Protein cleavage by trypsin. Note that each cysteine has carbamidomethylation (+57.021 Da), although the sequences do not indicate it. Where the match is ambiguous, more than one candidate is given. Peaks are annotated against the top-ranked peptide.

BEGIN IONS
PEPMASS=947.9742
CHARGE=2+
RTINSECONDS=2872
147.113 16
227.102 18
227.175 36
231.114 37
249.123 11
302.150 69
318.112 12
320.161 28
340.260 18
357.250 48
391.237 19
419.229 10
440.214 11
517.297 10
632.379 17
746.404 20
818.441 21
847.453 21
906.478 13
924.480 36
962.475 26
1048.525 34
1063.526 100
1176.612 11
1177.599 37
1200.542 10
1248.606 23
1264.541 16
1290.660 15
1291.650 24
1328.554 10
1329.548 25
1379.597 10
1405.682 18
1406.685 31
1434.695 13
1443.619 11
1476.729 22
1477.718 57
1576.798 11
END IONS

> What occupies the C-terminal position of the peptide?
K, lysine.

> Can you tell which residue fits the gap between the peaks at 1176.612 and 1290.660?
The gap comes to 114.048. The residue that fits is asparagine (N), residue mass 114.043.

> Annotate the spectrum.
147.113  y1
517.297  y4
746.404  y6
847.453  y7
962.475  y8
1063.526  y9
1176.612  y10
1290.660  y11
1405.682  y12
1476.729  y13
249.123  b2
320.161  b3
419.229  b4
231.114  b2-H2O
302.150  b3-H2O
391.237  a4

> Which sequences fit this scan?
1. FTAVADNITDTTQEQIK - 99%
Another precursor seems to contribute: ELNKPAEAAPESATGEAETEADFQPLK, 3+, precursor 948.46. Ions: y3 357.250, y5 632.379, y7 818.441, b9 924.480, y9 1048.525, y11 1248.606